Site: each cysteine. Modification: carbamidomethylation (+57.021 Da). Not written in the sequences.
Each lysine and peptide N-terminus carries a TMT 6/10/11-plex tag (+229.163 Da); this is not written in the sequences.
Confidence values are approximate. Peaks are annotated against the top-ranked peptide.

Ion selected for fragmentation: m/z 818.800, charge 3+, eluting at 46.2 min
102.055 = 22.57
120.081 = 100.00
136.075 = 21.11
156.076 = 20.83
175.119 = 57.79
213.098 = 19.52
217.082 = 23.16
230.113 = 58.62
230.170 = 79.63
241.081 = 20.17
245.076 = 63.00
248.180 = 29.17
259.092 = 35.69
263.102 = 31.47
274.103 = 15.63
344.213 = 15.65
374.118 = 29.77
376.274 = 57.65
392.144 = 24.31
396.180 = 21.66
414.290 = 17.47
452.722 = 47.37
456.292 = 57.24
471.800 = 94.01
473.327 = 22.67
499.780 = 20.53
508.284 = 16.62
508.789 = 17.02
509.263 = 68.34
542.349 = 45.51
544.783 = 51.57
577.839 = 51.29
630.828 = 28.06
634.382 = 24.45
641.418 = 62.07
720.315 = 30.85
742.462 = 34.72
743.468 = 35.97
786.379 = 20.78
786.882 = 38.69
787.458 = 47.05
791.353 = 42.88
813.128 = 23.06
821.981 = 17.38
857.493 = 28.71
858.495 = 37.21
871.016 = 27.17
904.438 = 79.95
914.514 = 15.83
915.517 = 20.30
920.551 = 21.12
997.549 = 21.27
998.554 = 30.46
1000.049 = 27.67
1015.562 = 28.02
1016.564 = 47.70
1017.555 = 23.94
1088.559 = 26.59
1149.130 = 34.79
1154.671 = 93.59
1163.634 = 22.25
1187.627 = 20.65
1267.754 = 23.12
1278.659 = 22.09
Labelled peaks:
175.119 → y1 +R
456.292 → y4 +PAL
471.800 → y6(2+) +KE
1154.671 → y8 +PD
577.839 → y8(2+)
1267.754 → y9 +L
634.382 → y9(2+)
344.213 → b1 +N
720.315 → b4 +TCD
791.353 → b5 +A
904.438 → b6 +L
1088.559 → b8 +IA
1187.627 → b9 +V
1000.049 → b14(2+)
813.128 → parent-17(3+)
102.055 → imm. E
230.170 → intact tag
Leading candidate: NTCDALIAVLPDKEPALR (99%)
PTMs: only the fixed ones | Calculated monoisotopic mass: 2453.3718 Da | Matched intensity: 33% | Bond coverage: 10 of 17 | Order not fixed by the main ion series: T2-D4, I7-A8, P11-D12, K13-E14, P15-L17

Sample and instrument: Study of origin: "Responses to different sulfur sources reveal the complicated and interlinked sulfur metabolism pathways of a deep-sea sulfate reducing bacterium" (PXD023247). The origin of the sample is Oceanidesulfovibrio marinus. Conditions of this sample: run type: fraction series; strain: CS1; material: cells. The sample was digested using trypsin. Acquisition: HCD on Q Exactive Plus.